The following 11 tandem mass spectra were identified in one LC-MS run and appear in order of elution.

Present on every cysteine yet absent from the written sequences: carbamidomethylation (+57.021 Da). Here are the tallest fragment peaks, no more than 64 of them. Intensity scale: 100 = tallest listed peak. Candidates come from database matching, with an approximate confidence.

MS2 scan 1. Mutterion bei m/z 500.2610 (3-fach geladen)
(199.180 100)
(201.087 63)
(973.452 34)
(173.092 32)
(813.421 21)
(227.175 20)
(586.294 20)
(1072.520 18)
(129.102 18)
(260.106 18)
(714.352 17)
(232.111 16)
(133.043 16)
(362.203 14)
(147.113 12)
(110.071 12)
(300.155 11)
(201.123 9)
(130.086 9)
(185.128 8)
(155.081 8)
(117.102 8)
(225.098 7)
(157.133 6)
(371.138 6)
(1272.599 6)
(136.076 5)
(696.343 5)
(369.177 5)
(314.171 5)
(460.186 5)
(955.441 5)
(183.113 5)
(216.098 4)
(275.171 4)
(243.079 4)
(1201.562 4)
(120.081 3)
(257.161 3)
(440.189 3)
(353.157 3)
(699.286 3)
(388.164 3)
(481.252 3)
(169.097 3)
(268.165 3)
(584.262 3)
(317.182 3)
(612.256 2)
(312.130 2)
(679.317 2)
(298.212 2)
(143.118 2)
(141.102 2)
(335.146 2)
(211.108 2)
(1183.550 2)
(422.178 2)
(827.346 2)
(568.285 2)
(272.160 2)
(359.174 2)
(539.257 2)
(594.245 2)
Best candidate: LIAEVCVQSHSQK (prob. 0.99)
Fragment assignments: 110.071 = immonium H; 129.102 = y1-H2O; 130.086 = y1-NH3; 133.043 = immonium C(cam); 147.113 = y1; 157.133 = internal-IA-CO; 173.092 = y3-NH3 2+; 185.128 = internal-IA; 199.180 = a2; 201.087 = internal-AE; 216.098 = internal-QS; 225.098 = internal-SH; 227.175 = b2; 232.111 = internal-VC-CO; 257.161 = y2-H2O; 260.106 = internal-VC; 275.171 = y2; 298.212 = b3; 300.155 = internal-AEV; 312.130 = internal-SHS; 314.171 = internal-IAE; 335.146 = internal-QSH-H2O; 353.157 = internal-QSH; 359.174 = internal-VCV; 362.203 = y3; 388.164 = internal-CVQ; 440.189 = internal-QSHS; 460.186 = internal-AEVC; 481.252 = y4-H2O; 568.285 = y5-H2O; 586.294 = y5; 696.343 = y6-H2O; 714.352 = y6; 813.421 = y7; 955.441 = y8-H2O; 973.452 = y8; 1072.520 = y9; 1183.550 = y10-H2O; 1201.562 = y10; 1272.599 = y11

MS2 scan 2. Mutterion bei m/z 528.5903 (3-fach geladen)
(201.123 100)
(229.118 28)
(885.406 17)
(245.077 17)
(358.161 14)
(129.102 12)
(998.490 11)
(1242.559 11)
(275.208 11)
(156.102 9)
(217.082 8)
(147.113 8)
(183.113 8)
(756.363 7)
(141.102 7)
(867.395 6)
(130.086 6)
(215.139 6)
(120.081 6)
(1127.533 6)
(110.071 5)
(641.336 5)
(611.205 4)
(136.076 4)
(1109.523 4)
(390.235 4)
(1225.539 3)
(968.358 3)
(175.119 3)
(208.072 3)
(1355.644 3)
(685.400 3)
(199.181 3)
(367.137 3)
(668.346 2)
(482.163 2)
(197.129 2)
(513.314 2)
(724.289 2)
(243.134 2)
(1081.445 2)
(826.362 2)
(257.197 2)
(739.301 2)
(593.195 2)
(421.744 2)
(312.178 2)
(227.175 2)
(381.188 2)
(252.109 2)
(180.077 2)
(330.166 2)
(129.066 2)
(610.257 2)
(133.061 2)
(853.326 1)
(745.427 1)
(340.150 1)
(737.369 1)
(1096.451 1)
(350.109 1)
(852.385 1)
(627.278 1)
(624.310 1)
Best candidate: DIIDEIEDNHDKK (prob. 0.99)
Fragment assignments: 110.071 = immonium H; 129.102 = y1-H2O; 130.086 = y1-NH3; 147.113 = y1; 199.181 = internal-II-CO; 201.123 = a2; 215.139 = internal-EI-CO; 217.082 = internal-DE-CO; 227.175 = internal-II; 229.118 = b2; 243.134 = internal-EI; 245.077 = internal-DE; 252.109 = internal-NH; 257.197 = y2-H2O; 275.208 = y2; 340.150 = internal-IDE-H2O; 358.161 = internal-IDE; 367.137 = internal-DNH; 381.188 = internal-HDK; 390.235 = y3; 482.163 = internal-DNHD; 624.310 = y5-NH3; 641.336 = y5; 756.363 = y6; 867.395 = y7-H2O; 885.406 = y7; 998.490 = y8; 1109.523 = y9-H2O; 1127.533 = y9; 1225.539 = y10-NH3; 1242.559 = y10; 1355.644 = y11

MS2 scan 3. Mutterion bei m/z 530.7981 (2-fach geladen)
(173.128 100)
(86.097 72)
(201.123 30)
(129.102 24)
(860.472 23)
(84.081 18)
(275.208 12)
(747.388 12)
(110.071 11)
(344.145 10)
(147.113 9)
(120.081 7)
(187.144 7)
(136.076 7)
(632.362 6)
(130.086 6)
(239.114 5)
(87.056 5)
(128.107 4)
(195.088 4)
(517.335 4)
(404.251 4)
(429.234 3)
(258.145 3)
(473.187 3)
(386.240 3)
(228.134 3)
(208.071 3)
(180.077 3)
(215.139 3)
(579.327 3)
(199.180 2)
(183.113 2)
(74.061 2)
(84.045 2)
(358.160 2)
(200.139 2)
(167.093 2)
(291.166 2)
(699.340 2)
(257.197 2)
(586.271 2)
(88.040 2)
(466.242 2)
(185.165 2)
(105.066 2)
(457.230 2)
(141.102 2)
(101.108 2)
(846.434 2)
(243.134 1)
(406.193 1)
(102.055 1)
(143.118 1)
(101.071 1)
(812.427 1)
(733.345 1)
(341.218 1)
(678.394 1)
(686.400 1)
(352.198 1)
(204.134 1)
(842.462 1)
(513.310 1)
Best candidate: SILDDIEKK (prob. 0.99)
Fragment assignments: 84.045 = immonium E-H2O; 84.081 = immonium K-NH3; 86.097 = immonium L/I; 88.040 = immonium D; 101.108 = immonium K; 102.055 = immonium E; 129.102 = y1-H2O; 130.086 = y1-NH3; 147.113 = y1; 173.128 = a2; 183.113 = b2-H2O; 201.123 = b2; 215.139 = internal-IE-CO; 243.134 = internal-IE; 257.197 = y2-H2O; 258.145 = internal-EK; 275.208 = y2; 344.145 = internal-LDD; 358.160 = internal-DIE; 386.240 = y3-H2O; 404.251 = y3; 429.234 = b4; 457.230 = internal-ILDD; 473.187 = internal-DDIE; 517.335 = y4; 632.362 = y5; 747.388 = y6; 842.462 = y7-H2O; 860.472 = y7

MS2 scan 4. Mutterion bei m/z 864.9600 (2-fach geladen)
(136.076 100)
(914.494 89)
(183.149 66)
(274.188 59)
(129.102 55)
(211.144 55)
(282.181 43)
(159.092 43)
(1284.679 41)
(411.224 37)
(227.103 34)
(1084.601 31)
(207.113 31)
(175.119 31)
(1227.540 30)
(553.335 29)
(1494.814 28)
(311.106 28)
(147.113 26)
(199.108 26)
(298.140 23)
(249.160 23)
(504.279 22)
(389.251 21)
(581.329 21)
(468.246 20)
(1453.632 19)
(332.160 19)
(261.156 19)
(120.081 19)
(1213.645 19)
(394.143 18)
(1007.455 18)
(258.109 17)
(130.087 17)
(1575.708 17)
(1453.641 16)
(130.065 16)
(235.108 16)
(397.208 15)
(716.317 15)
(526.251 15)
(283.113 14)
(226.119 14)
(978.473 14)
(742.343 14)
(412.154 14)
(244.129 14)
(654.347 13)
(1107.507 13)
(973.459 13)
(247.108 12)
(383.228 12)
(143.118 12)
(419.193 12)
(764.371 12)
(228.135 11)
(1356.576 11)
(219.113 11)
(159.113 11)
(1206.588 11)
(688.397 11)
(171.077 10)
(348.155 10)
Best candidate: AYPLAEGLPEAIDKNK (prob. 0.99)
Fragment assignments: 129.102 = y1-H2O; 130.087 = y1-NH3; 136.076 = immonium Y; 147.113 = y1; 207.113 = a2; 235.108 = b2; 244.129 = y2-NH3; 258.109 = internal-AEG; 261.156 = y2; 282.181 = internal-PLA; 298.140 = internal-PEA; 332.160 = b3; 389.251 = y3; 411.224 = internal-PLAE; 468.246 = internal-PLAEG; 504.279 = y4; 526.251 = internal-PEAID; 581.329 = internal-PLAEGL; 654.347 = internal-PEAIDK; 688.397 = y6; 914.494 = y8; 1084.601 = y10; 1213.645 = y11; 1284.679 = y12; 1494.814 = y14
Likely also present: M(+15.99)YTIVEHVMVDSYK (2+, m/z 865.91): 311.106 = b2; 397.208 = y3; 412.154 = b3; 742.343 = y6; 978.473 = y8; 1206.588 = y10

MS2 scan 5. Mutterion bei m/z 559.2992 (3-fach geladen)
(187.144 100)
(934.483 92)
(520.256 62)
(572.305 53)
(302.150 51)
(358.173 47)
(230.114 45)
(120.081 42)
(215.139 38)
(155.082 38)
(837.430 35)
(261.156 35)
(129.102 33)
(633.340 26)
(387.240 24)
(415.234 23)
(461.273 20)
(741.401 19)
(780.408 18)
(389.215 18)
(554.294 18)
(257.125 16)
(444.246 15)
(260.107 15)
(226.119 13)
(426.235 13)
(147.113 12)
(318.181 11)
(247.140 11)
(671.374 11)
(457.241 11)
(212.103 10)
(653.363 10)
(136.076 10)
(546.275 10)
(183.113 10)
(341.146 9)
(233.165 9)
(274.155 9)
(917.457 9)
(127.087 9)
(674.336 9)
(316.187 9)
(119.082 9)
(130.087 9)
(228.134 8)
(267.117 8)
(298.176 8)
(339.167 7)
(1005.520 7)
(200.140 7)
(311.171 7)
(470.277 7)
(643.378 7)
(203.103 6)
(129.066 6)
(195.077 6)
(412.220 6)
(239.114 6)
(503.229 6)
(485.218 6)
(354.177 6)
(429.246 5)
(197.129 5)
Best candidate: TITQQVAPGFIMQNK (prob. 0.99)
Fragment assignments: 120.081 = immonium F; 127.087 = internal-PG-CO; 129.102 = y1-H2O; 130.087 = y1-NH3; 147.113 = y1; 155.082 = internal-PG; 187.144 = a2; 197.129 = b2-H2O; 200.140 = internal-QV-CO; 212.103 = internal-TQ-H2O; 215.139 = b2; 226.119 = internal-APG; 228.134 = internal-QV; 230.114 = internal-TQ; 257.125 = internal-QQ; 260.107 = internal-MQ; 261.156 = y2; 298.176 = b3-H2O; 302.150 = internal-PGF; 316.187 = b3; 318.181 = internal-GFI; 358.173 = internal-TQQ; 389.215 = y3; 415.234 = internal-PGFI; 426.235 = b4-H2O; 444.246 = b4; 457.241 = internal-TQQV; 503.229 = y4-NH3; 520.256 = y4; 546.275 = internal-PGFIM; 554.294 = b5-H2O; 572.305 = b5; 633.340 = y5; 643.378 = a6; 653.363 = b6-H2O; 671.374 = b6; 674.336 = internal-PGFIMQ; 780.408 = y6; 837.430 = y7; 917.457 = y8-NH3; 934.483 = y8; 1005.520 = y9

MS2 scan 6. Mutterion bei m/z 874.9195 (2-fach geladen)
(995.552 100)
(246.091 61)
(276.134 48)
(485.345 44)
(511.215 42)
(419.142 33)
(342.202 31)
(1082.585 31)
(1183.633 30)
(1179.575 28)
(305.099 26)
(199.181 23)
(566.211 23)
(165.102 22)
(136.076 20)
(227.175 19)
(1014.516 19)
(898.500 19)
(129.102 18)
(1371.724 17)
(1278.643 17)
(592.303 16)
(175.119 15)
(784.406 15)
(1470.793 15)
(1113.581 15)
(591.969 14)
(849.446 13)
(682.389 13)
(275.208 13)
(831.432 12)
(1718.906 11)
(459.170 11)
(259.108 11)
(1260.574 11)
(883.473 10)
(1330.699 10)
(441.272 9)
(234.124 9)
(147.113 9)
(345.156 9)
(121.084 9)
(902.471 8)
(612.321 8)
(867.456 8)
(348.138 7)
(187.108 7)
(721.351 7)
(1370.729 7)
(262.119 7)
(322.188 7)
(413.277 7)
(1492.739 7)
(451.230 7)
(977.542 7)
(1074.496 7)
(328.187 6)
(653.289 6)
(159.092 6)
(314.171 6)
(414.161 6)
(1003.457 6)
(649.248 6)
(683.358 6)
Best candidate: (+42.01)-MMNFTSPPSNDPIKK (prob. 0.99)
Fragment assignments: 129.102 = y1-H2O; 147.113 = y1; 275.208 = y2; 305.099 = b2; 414.161 = internal-PSND; 419.142 = b3; 485.345 = y4; 511.215 = internal-PPSND; 566.211 = b4; 649.248 = b5-H2O; 898.500 = y8; 977.542 = y9-H2O; 995.552 = y9; 1082.585 = y10; 1183.633 = y11; 1330.699 = y12

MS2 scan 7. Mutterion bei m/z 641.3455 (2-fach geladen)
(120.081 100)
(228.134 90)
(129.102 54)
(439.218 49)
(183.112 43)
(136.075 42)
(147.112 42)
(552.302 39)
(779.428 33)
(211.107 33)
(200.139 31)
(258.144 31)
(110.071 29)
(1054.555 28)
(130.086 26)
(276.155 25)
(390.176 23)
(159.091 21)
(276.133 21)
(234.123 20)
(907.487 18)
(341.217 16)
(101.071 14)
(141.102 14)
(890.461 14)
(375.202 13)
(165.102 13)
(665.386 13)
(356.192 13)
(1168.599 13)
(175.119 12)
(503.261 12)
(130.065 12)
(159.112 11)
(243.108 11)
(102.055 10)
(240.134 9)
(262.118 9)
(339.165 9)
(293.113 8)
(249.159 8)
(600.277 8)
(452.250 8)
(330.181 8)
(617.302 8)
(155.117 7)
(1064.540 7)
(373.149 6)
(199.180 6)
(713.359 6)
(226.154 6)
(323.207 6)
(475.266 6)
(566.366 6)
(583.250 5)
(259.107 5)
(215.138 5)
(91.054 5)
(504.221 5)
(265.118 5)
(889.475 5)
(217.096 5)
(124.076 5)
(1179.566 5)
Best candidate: INFQNILYEK (prob. 0.99)
Fragment assignments: 101.071 = immonium Q; 102.055 = immonium E; 120.081 = immonium F; 129.102 = y1-H2O; 130.086 = y1-NH3; 136.075 = immonium Y; 147.112 = y1; 200.139 = a2; 211.107 = b2-NH3; 228.134 = b2; 234.123 = internal-NF-CO; 243.108 = internal-QN; 258.144 = y2-H2O; 262.118 = internal-NF; 265.118 = internal-YE-CO; 276.133 = internal-FQ; 276.155 = y2; 293.113 = internal-YE; 341.217 = internal-NIL; 356.192 = internal-QNI; 375.202 = b3; 390.176 = internal-NFQ; 439.218 = y3; 475.266 = a4; 503.261 = b4; 504.221 = internal-NFQN; 552.302 = y4; 600.277 = b5-NH3; 617.302 = b5; 665.386 = y5; 713.359 = b6-NH3; 779.428 = y6; 889.475 = y7-H2O; 890.461 = y7-NH3; 907.487 = y7; 1054.555 = y8; 1168.599 = y9

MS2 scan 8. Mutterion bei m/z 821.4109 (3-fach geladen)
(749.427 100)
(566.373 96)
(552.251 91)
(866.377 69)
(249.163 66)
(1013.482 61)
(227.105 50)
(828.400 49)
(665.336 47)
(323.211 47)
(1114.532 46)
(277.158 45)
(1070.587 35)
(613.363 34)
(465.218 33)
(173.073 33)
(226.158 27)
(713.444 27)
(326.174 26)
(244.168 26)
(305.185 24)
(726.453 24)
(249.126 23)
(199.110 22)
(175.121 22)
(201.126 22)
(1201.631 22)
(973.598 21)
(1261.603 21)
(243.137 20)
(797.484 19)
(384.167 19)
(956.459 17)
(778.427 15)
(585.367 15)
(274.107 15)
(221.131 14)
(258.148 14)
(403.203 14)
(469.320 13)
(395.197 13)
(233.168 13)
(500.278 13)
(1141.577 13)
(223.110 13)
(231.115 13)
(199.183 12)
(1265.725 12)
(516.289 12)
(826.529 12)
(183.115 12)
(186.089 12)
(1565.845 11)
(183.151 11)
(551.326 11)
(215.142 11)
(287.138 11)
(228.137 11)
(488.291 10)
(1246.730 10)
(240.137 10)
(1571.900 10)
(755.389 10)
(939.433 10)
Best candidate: KEELIIASEGMFTGQYISCGTK (prob. 0.90)
Fragment assignments: 240.137 = b2-H2O; 258.148 = b2; 274.107 = internal-SEG; 287.138 = internal-TGQ; 305.185 = y3; 465.218 = y4; 500.278 = b4; 552.251 = y5; 585.367 = a5; 613.363 = b5; 665.336 = y6; 726.453 = b6; 797.484 = b7; 828.400 = y7; 939.433 = y8-NH3; 956.459 = y8; 1013.482 = y9; 1070.587 = b10; 1114.532 = y10; 1201.631 = b11; 1261.603 = y11

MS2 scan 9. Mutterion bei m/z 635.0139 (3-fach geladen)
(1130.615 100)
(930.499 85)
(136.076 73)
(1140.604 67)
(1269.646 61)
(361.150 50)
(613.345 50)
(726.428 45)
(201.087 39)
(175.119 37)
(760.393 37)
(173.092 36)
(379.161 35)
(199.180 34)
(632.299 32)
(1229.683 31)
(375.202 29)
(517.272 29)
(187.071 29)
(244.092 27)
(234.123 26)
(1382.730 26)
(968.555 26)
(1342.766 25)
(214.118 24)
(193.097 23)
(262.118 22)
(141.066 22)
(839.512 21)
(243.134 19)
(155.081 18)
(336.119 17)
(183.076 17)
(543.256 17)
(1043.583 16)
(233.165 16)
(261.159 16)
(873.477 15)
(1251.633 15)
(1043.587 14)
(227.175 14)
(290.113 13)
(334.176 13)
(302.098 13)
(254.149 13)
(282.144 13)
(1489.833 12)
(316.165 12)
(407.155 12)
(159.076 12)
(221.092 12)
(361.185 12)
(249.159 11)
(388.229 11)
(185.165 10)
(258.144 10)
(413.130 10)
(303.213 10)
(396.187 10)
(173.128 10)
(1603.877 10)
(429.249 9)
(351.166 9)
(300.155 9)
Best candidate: EAVNFLVSLGLKDEVNR (prob. 0.99)
Fragment assignments: 173.092 = a2; 175.119 = y1; 183.076 = b2-H2O; 201.087 = b2; 258.144 = internal-SLG; 282.144 = b3-H2O; 300.155 = b3; 361.185 = internal-VNF; 375.202 = internal-NFL; 388.229 = y3; 396.187 = b4-H2O; 517.272 = y4; 543.256 = b5-H2O; 632.299 = y5; 760.393 = y6; 873.477 = y7; 930.499 = y8; 1043.583 = y9; 1130.615 = y10; 1229.683 = y11; 1342.766 = y12; 1489.833 = y13; 1603.877 = y14
Likely also present: ADGYIIEGDELLFYKR (3+, m/z 634.66): 187.071 = b2; 244.092 = b3; 303.213 = y2; 407.155 = b4; 613.345 = y4; 726.428 = y5; 839.512 = y6; 968.555 = y7; 1140.604 = y9; 1269.646 = y10; 1382.730 = y11

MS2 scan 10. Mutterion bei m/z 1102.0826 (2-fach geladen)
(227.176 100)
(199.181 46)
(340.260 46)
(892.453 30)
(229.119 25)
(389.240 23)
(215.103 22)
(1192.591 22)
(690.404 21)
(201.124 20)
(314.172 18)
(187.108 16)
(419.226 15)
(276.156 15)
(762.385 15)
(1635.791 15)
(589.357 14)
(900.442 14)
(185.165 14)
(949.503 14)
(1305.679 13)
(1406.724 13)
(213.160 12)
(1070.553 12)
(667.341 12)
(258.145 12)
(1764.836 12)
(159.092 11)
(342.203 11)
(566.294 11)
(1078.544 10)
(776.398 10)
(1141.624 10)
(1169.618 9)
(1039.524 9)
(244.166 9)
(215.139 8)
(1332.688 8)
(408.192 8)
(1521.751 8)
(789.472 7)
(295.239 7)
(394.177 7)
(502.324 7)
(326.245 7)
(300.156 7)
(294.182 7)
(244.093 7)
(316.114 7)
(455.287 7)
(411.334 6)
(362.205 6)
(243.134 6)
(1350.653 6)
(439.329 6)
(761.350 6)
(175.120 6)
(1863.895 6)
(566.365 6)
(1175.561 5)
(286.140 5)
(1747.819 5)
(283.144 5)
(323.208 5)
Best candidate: ILLVENDTLNECVTSIIEK (prob. 0.99)
Fragment assignments: 185.165 = internal-LV-CO; 199.181 = a2; 213.160 = internal-LV; 215.139 = internal-TL; 227.176 = b2; 229.119 = internal-VE; 243.134 = internal-IE; 244.093 = internal-EN; 258.145 = y2-H2O; 276.156 = y2; 326.245 = internal-LLV; 340.260 = b3; 342.203 = internal-LVE; 389.240 = y3; 411.334 = a4; 439.329 = b4; 455.287 = internal-LLVE; 502.324 = y4; 589.357 = y5; 690.404 = y6; 789.472 = y7; 949.503 = y8; 1078.544 = y9; 1175.561 = y10-NH3; 1192.591 = y10; 1305.679 = y11; 1406.724 = y12; 1521.751 = y13; 1635.791 = y14; 1747.819 = y15-NH3; 1764.836 = y15; 1863.895 = y16
Likely also present: ISRVEAEDLGVYYCWQGTHFPQTFGGGTK (3+, m/z 1101.86): 201.124 = b2; 362.205 = y4; 419.226 = y5; 566.294 = y6; 667.341 = y7; 892.453 = y9; 900.442 = b8; 1039.524 = y10; 1070.553 = b10; 1169.618 = b11; 1332.688 = b12

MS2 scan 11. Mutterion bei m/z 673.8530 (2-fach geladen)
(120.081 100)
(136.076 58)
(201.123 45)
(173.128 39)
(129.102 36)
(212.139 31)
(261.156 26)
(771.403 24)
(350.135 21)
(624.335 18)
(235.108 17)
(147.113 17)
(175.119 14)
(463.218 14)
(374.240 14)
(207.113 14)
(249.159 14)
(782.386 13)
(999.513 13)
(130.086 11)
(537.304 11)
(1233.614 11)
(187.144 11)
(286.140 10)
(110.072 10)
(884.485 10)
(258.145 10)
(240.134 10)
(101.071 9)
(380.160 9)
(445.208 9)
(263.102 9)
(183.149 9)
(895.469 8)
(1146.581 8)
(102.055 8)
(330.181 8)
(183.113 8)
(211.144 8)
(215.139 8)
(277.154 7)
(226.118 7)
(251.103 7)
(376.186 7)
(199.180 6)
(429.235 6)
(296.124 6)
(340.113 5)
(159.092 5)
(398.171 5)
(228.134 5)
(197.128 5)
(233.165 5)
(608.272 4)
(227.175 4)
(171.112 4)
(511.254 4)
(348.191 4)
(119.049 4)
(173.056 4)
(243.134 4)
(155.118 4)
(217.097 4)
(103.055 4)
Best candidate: ISFDIFSYLNK (prob. 0.99)
Fragment assignments: 120.081 = immonium F; 129.102 = y1-H2O; 130.086 = y1-NH3; 136.076 = immonium Y; 147.113 = y1; 173.128 = a2; 183.113 = b2-H2O; 201.123 = b2; 207.113 = internal-SF-CO; 217.097 = internal-SF-H2O; 228.134 = internal-LN; 235.108 = internal-SF; 249.159 = internal-YL-CO; 251.103 = internal-SY; 261.156 = y2; 263.102 = internal-FD; 277.154 = internal-YL; 330.181 = b3-H2O; 348.191 = b3; 350.135 = internal-SFD; 374.240 = y3; 376.186 = internal-FDI; 380.160 = internal-FSY-H2O; 398.171 = internal-FSY; 445.208 = b4-H2O; 463.218 = b4; 511.254 = internal-IFSY; 537.304 = y4; 624.335 = y5; 771.403 = y6; 884.485 = y7; 999.513 = y8; 1146.581 = y9; 1233.614 = y10

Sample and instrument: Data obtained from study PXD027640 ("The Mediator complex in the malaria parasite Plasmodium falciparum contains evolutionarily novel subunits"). Sample origin: Plasmodium falciparum 3D7. Co-immunoprecipitation of HA-tagged PfMed31 from P. falciparum 3D7 parasites; bound proteins analysed by LC-MS/MS on a Q Exactive. Conditions of this sample: strain: 3D7; genotype: PfMed31 HA-tagged; treatment: bait: PfMed31-HA. Enzyme used for proteolysis: trypsin. The instrument in this experiment was Q Exactive.